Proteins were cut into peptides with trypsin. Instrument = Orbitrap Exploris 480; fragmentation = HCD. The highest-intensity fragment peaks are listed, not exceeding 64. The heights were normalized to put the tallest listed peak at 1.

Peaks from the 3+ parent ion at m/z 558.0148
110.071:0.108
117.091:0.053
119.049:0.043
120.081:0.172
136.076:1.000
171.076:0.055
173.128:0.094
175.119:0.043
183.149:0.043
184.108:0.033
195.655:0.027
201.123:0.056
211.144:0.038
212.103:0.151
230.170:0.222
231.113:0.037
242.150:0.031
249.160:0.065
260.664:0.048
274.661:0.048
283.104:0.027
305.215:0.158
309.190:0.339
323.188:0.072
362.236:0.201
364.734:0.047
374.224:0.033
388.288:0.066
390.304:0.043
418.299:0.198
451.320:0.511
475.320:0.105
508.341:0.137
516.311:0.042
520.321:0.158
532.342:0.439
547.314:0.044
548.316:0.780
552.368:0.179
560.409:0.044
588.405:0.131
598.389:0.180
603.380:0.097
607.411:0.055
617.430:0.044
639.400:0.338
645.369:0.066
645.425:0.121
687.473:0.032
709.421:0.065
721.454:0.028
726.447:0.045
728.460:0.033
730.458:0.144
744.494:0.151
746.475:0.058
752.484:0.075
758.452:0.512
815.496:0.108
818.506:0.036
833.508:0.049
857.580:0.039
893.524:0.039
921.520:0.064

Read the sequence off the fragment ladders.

With m/z 558.0148 and charge 3+, the precursor has a neutral mass of 1671.023 Da.

With water plus a proton (19.018) as the starting point, the y ladder from the C-terminus reads:
y1 451.320: +432.302 = K(+304.21)
y2 598.389: +147.069 = F
y3 726.447: +128.058 = Q
The whole peptide (MH+) lies 945.58 above the last y ion, matching a gap (residues unknown)

b fragments, read from the N-terminus, starting with one proton (1.007):
b1 418.299: +417.292 = L/I with the terminal +304.21
b2 532.342: +114.043 = N
b3 645.425: +113.083 = L/I
b4 746.475: +101.050 = T
b5 833.508: +87.033 = S

Between the cleavages of b 833.508 and y 726.447, by the precursor mass: 113.08 = L/I

The matched sequence, [+304.2071]-LNITSLQFK[+304.2071], has a theoretical mass of 1671.022 Da. The masses do not tell L from I, so that choice is not read from the ladders.

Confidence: almost certain
Assignments: 451.320 y1, 598.389 y2, 726.447 y3, 418.299 b1, 532.342 b2, 645.425 b3, 746.475 b4, 833.508 b5, 709.421 y3-NH3, 728.460 b4-H2O, 815.496 b5-H2O, 390.304 a1, 617.430 a3, 120.081 immonium F, 305.215 cleaved tag